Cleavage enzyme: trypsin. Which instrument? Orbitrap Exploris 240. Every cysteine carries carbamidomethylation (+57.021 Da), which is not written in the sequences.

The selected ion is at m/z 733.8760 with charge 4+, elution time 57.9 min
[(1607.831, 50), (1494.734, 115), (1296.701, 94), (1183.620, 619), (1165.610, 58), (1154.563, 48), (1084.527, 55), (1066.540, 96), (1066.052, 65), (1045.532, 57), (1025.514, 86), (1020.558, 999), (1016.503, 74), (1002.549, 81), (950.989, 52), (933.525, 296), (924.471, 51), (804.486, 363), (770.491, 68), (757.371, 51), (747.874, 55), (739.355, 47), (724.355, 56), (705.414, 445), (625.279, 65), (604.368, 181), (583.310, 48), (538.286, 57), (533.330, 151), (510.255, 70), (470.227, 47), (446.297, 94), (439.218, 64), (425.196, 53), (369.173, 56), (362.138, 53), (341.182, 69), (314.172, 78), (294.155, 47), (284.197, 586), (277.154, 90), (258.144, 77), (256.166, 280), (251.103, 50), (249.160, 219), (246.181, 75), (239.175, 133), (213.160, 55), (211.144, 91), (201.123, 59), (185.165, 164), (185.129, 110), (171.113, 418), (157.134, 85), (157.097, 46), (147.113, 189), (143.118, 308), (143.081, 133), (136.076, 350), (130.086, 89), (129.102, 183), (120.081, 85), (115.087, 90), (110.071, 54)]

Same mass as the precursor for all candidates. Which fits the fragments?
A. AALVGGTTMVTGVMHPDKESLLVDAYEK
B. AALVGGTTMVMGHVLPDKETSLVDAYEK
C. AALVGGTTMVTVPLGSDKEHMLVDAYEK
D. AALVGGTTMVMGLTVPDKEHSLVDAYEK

Answer: B
Ion types: b and y; matched: 9 for A, 16 for B, 10 for C and 11 for D.

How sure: 99%
Interpreted peaks: 110.071 imm H, 115.087 a2, 129.102 y1-H2O, 130.086 y1-NH3, 136.076 imm Y, 143.081 b2, 147.113 y1, 256.166 b3, 258.144 y2-H2O, 284.197 ALV internal, 294.155 GHV internal, 341.182 PDK internal, 425.196 VMGH internal, 439.218 y3, 470.227 PDKE internal, 510.255 y4, 625.279 y5, 724.355 y6, 739.355 y13-NH3++, 747.874 y13++, 924.471 y8, 950.989 y17++, 1016.503 y18++, 1025.514 y9, 1066.052 y19++, 1154.563 y10, 1494.734 y13, 1607.831 y14